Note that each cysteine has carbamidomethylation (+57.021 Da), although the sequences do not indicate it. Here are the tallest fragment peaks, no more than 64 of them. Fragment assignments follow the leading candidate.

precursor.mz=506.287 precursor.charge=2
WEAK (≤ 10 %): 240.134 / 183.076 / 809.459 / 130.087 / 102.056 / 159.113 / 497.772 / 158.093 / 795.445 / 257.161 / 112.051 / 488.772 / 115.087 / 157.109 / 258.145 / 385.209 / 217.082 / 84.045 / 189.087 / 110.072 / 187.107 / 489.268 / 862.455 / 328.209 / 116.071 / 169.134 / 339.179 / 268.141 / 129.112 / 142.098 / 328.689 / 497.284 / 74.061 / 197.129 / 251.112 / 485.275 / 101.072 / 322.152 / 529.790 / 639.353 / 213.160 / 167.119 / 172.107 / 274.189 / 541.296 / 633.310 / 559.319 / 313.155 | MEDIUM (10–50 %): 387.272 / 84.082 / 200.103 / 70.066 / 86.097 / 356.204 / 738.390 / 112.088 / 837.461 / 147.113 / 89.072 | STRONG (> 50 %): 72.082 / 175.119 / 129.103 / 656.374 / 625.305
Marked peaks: imm(P) 70.07 | imm(V) 72.08 | imm(Q-NH3) 84.05 | imm(L/I) 86.10 | imm(Q) 101.07 | imm(R-NH3) 112.09 | imm(R) 129.11 | y1-H2O 157.11 | y1-NH3 158.09 | a2 172.11 | y1 175.12 | b2-NH3 183.08 | b2 200.10 | IV internal 213.16 | y2-NH3 257.16 | y2 274.19 | b6 2+ 313.16 | a3 328.21 | y6 2+ 328.69 | b3-NH3 339.18 | b3 356.20 | GDIV internal 385.21 | y3 387.27 | y4-NH3 485.28 | prec-H2O 2+ 497.28 | prec-NH3 2+ 497.77 | y5 559.32 | b6 625.31 | y6-NH3 639.35 | y6 656.37 | b7 738.39 | y7-NH3 795.45 | a8 809.46 | b8 837.46
Match: AQRPGDIVR
Confidence: almost certain
Mods: none | Calculated monoisotopic mass: 1010.5621 Da | Species: Paracoccus denitrificans | Neutral mass: 1010.559 Da | Residues the ladder does not order: A1-Q2, G5-D6

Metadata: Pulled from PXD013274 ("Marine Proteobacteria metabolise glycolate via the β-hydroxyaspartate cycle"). The sample was prepared from Paracoccus denitrificans PD1222. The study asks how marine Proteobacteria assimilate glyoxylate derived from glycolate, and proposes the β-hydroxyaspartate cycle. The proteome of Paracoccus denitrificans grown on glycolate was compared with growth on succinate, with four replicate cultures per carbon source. Recorded for this sample: strain: PD1222; material: cells; time: mid-exponential phase; extract: SDS lysate, tryptic peptides (SP3). The proteins were cleaved with trypsin. Spectrometer: Q Exactive.